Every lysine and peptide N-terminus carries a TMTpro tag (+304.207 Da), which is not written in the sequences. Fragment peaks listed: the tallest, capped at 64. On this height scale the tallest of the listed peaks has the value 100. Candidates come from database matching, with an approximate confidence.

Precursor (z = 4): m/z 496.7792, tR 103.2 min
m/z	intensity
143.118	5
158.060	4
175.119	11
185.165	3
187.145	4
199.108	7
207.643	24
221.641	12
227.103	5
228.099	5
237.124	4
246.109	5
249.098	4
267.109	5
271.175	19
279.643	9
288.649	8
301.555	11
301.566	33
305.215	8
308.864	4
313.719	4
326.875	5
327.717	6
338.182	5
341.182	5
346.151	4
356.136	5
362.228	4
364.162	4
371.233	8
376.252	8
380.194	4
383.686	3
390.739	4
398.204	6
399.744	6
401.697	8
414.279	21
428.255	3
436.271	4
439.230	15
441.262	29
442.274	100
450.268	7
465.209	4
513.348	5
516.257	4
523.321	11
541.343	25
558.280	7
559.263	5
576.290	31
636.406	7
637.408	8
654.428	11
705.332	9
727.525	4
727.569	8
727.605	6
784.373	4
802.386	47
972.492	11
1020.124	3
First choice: HVLSGTLGIPEHTYR [confident, 99%]
Mods: only the fixed ones
Mass error: +0.7 ppm
Explained intensity: 71%
Bonds covered: 13 of 14
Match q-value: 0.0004
Source protein: Thy-1 membrane glycoprotein (Thy1, P01831)
Location: 62-76
Taxon: Mus musculus
Residues whose order the peaks leave open: G8-I9
Interpreted peaks:
143.118	5	?
158.060	4	?
175.119	11	y1
185.165	3	?
187.145	4	?
199.108	7	internal PE-28
207.643	24	?
221.641	12	b1^2
227.103	5	internal PE
228.099	5	internal SGT-18
237.124	4	?
246.109	5	internal SGT
249.098	4	internal EH-18
267.109	5	internal EH
271.175	19	b2^2
279.643	9	y4-18^2
288.649	8	y4^2
301.555	11	?
301.566	33	?
305.215	8	tag ion
308.864	4	?
313.719	4	?
326.875	5	?
327.717	6	b3^2
338.182	5	y2
341.182	5	?
346.151	4	internal PEH-18
356.136	5	?
362.228	4	b4-18^2
364.162	4	internal PEH
371.233	8	b4^2
376.252	8	?
380.194	4	?
383.686	3	?
390.739	4	b5-18^2
398.204	6	?
399.744	6	b5^2
401.697	8	y6^2
414.279	21	a1
428.255	3	?
436.271	4	?
439.230	15	y3
441.262	29	b6-18^2
442.274	100	b1
450.268	7	b6^2
465.209	4	internal PEHT
513.348	5	a2
516.257	4	?
523.321	11	?
541.343	25	b2
558.280	7	y4-18
559.263	5	y4-17
576.290	31	y4
636.406	7	?
637.408	8	?
654.428	11	b3
705.332	9	y5
727.525	4	?
727.569	8	?
727.605	6	?
784.373	4	y6-18
802.386	47	y6
972.492	11	y8
1020.124	3	?

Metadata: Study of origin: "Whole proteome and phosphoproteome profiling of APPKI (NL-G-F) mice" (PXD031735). This one is from Mus musculus. Brains lysed, digested, labeled with 16 TMT tags and pooled; basic pH RP fractionation, 95% phosphopeptide enrichment and 5% whole proteome; nano-LC 2.5 h (proteome) or 4 h (phospho) gradient on Q Exactive HF. Experimental condition: material: brain. Digest: trypsin. Spectra from Q Exactive HF, fragmentation method HCD.